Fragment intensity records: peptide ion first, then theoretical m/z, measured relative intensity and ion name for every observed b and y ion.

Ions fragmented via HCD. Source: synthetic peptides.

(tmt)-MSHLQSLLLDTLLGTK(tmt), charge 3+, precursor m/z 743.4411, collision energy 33
(293.154 40) = b3++,(349.696 30) = b4++,
(376.276 210) = y1,(413.726 250) = b5++,
(448.243 420) = b2,(457.242 430) = b6++,
(477.323 190) = y2,(513.784 490) = b7++,
(534.345 999) = y3,(570.326 719) = b8++,
(585.302 90) = b3,(626.868 250) = b9++,
(647.429 619) = y4,(684.381 410) = b10++,
(698.386 120) = b4,(734.905 260) = b11++,
(760.513 130) = y5,(791.447 20) = b12++,
(826.444 60) = b5,(847.989 30) = b13++,
(861.561 110) = y6,(913.476 30) = b6,
(976.588 170) = y7,(1026.560 70) = b7,
(1089.672 90) = y8,(1139.644 50) = b8,
(1202.756 30) = y9,(1252.729 20) = b9

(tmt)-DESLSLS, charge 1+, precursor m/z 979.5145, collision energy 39
(345.197 859) = b1,(474.240 849) = b2,
(561.272 999) = b3,(674.356 340) = b4,
(761.388 280) = b5,(874.472 30) = b6

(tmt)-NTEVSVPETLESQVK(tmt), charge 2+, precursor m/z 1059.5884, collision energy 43
(344.213 410) = b1,(376.276 549) = y1,
(445.261 290) = b2,(475.344 250) = y2,
(574.303 999) = b3,(603.403 100) = y3,
(673.372 559) = b4,(690.435 270) = y4,
(760.404 779) = b5,(819.477 90) = y5,
(859.472 240) = b6,(932.561 40) = y6,
(1033.609 40) = y7,(1085.568 30) = b8,
(1186.615 20) = b9,(1259.704 160) = y9

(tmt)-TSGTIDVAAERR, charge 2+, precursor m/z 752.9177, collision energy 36
(175.119 999) = y1,(331.218 290) = b1,
(418.250 70) = b2,(475.271 50) = b3,
(576.319 100) = b4,(665.862 240) = b11++,
(689.403 70) = b5,(701.405 300) = y6,
(804.430 599) = b6,(903.498 100) = b7,
(974.536 50) = b8,(1045.573 50) = b9,
(1174.615 120) = y11,(1330.716 140) = b11

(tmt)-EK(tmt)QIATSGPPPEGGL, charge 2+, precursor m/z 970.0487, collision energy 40
(132.102 40) = y1,(189.123 50) = y2,
(246.145 20) = y3,(359.213 130) = b1,
(375.187 40) = y4,(472.240 390) = y5,
(569.293 999) = y6,(608.869 440) = b7++,
(637.379 819) = b8++,(666.346 190) = y7,
(685.906 110) = b9++,(716.471 270) = b2,
(734.432 20) = b10++,(844.529 519) = b3,
(957.613 240) = b4,(1028.651 230) = b5,
(1129.698 80) = b6,(1216.730 90) = b7,
(1273.752 120) = b8

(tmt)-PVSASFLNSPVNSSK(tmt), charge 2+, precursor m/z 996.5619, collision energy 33
(327.223 60) = b1,(376.276 679) = y1,
(426.291 999) = b2,(463.308 470) = y2,
(513.323 739) = b3,(550.340 539) = y3,
(584.361 659) = b4,(664.383 619) = y4,
(671.393 639) = b5,(763.451 60) = y5,
(818.461 519) = b6,(860.504 949) = y6,
(931.545 420) = b7,(947.536 470) = y7,
(1045.588 420) = b8,(1061.579 340) = y8,
(1132.620 300) = b9,(1174.663 210) = y9,
(1321.731 90) = y10,(1328.741 50) = b11,
(1408.763 120) = y11,(1442.784 30) = b12,
(1479.800 70) = y12,(1566.833 70) = y13

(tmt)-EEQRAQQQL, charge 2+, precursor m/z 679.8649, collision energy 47
(132.102 175) = y1,(260.160 50) = y2,
(359.213 874) = b1,(386.711 337) = b4++,
(422.230 62) = b5++,(486.259 137) = b6++,
(488.255 999) = b2,(550.288 237) = b7++,
(614.318 125) = b8++,(616.314 712) = b3,
(743.416 100) = y6,(843.452 200) = b5,
(871.474 425) = y7,(971.511 137) = b6,
(1000.517 250) = y8

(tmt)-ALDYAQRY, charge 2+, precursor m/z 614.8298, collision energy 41
(182.081 50) = y1,(301.207 200) = b1,
(338.182 50) = y2,(414.291 120) = b2,
(466.241 20) = y3,(524.293 10) = b7++,
(529.318 999) = b3,(537.278 430) = y4,
(692.382 470) = b4,(700.341 360) = y5,
(763.419 190) = b5,(815.368 40) = y6,
(891.477 80) = b6,(928.452 40) = y7

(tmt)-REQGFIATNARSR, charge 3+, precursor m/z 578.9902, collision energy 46
(175.119 999) = y1,(245.148 96) = y4++,
(258.161 128) = b2++,(262.151 308) = y2,
(350.701 457) = b4++,(386.271 191) = b1,
(388.212 117) = y7++,(424.235 978) = b5++,
(480.777 478) = b6++,(515.314 308) = b2,
(516.295 414) = b7++,(603.332 170) = y5,
(623.841 308) = b9++,(659.359 138) = b10++,
(700.394 298) = b4,(704.380 159) = y6,
(775.417 244) = y7,(847.462 393) = b5

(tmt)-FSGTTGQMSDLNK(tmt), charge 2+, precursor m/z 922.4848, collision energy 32
(376.276 999) = y1,(377.239 370) = b1,
(464.271 230) = b2,(490.319 320) = y2,
(521.292 140) = b3,(603.403 819) = y3,
(622.340 220) = b4,(718.430 150) = y4,
(723.387 180) = b5,(780.409 150) = b6,
(805.462 270) = y5,(908.468 360) = b7,
(936.502 270) = y6,(1039.508 160) = b8,
(1064.561 140) = y7,(1121.582 260) = y8,
(1126.540 90) = b9,(1222.630 150) = y9,
(1241.567 659) = b10,(1323.678 90) = y10,
(1354.651 90) = b11,(1380.699 180) = y11,
(1467.731 390) = y12,(1468.694 300) = b12

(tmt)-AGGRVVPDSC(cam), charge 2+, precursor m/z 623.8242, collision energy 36
(179.048 140) = y1,(266.081 120) = y2,
(301.207 40) = b1,(335.714 50) = b5++,
(381.107 30) = y3,(385.248 130) = b6++,
(415.250 10) = b3,(433.774 20) = b7++,
(478.160 240) = y4,(491.288 999) = b8++,
(534.804 90) = b9++,(571.351 20) = b4,
(577.229 20) = y5,(769.488 30) = b6,
(946.441 40) = y9,(981.568 10) = b8

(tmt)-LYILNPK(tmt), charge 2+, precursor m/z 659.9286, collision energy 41
(343.254 579) = b1,(376.276 260) = y1,
(473.328 999) = y2,(506.318 749) = b2,
(587.371 190) = y3,(619.402 440) = b3,
(700.456 140) = y4,(732.486 220) = b4,
(813.540 50) = y5,(846.529 170) = b5,
(976.603 50) = y6

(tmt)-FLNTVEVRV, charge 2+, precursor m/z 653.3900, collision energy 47
(118.086 10) = y1,(274.187 999) = y2,
(373.256 500) = y3,(377.239 759) = b1,
(490.323 430) = b2,(502.298 90) = y4,
(601.367 50) = y5,(604.366 839) = b3,
(702.414 40) = y6,(705.413 639) = b4,
(804.482 170) = b5,(816.457 60) = y7,
(929.541 70) = y8,(933.524 170) = b6